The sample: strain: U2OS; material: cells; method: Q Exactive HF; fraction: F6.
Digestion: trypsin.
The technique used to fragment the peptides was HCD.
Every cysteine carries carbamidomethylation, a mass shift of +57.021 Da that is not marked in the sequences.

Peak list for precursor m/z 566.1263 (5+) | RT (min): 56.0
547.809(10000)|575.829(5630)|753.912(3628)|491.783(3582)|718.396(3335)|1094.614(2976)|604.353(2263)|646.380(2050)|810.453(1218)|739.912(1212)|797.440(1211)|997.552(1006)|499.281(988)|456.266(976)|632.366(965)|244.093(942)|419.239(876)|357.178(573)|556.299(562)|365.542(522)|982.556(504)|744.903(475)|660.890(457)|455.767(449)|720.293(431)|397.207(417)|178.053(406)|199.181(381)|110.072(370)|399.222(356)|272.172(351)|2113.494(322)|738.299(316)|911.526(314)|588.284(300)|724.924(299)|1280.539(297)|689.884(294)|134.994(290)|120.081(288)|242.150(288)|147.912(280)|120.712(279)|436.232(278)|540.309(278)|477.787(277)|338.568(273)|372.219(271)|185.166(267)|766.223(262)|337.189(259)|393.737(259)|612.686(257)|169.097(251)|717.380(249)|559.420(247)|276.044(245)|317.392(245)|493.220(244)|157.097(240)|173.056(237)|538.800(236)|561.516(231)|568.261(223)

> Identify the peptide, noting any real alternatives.
ARAPHLPPAAPALDGALLPSLGALHFPR [almost certain]

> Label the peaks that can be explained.
272.172: y2, 419.239: y3, 556.299: y4, 797.440: y7, 399.222: y7²⁺, 455.767: y8²⁺, 997.552: y9, 499.281: y9²⁺, 1094.614: y10, 547.809: y10²⁺, 365.542: y10³⁺, 604.353: y11²⁺, 660.890: y12²⁺, 724.924: y14²⁺, 646.380: b6, 372.219: b7²⁺, 911.526: b9, 456.266: b9²⁺, 982.556: b10, 491.783: b10²⁺, 540.309: b11²⁺, 575.829: b12²⁺, 632.366: b13²⁺, 689.884: b14²⁺, 718.396: b15²⁺, 753.912: b16²⁺, 810.453: b17²⁺, 538.800: y10-H2O²⁺, 744.903: b16-H2O²⁺, 169.097: internal AP, 173.056: internal DG, 242.150: internal GAL, 244.093: internal DGA, 337.189: internal PPAA, 357.178: internal ALDG, 397.207: internal PALD, 110.072: immonium H, 120.081: immonium F